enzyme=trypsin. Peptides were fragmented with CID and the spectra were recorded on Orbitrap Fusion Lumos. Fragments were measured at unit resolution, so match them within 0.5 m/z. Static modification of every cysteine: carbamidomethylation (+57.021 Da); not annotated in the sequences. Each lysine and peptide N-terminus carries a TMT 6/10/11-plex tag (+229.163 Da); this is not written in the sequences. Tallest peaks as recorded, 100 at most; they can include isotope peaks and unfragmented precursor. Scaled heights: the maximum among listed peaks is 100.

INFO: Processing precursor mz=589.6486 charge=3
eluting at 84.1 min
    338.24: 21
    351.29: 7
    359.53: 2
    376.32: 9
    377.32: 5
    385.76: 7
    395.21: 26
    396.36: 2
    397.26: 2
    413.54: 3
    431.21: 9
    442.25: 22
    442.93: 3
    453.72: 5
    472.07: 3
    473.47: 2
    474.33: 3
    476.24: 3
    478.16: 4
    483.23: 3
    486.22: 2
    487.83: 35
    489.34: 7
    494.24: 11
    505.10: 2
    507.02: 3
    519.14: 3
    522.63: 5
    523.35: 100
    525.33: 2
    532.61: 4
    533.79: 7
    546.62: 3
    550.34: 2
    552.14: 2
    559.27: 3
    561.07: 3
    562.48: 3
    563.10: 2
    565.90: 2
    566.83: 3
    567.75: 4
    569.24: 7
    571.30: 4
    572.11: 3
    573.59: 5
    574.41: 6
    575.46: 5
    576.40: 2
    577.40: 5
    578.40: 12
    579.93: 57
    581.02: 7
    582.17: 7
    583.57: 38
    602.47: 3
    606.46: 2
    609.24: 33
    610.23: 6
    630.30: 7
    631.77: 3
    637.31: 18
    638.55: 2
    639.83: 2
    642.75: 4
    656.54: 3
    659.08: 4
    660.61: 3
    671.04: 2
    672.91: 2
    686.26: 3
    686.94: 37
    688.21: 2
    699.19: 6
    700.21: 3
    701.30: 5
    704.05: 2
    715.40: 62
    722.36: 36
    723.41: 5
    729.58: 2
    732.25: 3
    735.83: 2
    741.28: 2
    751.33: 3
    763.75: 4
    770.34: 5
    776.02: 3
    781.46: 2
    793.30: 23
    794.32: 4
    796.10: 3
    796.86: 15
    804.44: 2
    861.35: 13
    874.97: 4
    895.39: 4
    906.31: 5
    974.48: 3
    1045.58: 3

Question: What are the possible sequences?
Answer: SLEAACLALDVGYR
Estimated confidence: 99%

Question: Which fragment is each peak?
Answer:
y2	338.24
y3	395.21
y3 iso1	396.36
b6++	431.21
b7++	487.83
y4	494.24
b8++	523.35
b3	559.27
b9++	579.93
parent-H2O+++	583.57
y5	609.24
y5 iso1	610.23
b4	630.30
b10++	637.31
b11++	686.94
b5	701.30
b12++	715.40
y6	722.36
y6 iso1	723.41
y7	793.30
y7 iso1	794.32
b13++	796.86
b6	861.35
b7	974.48
b8	1045.58

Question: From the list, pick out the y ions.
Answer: y2, y3, y4, y5, y6 and y7.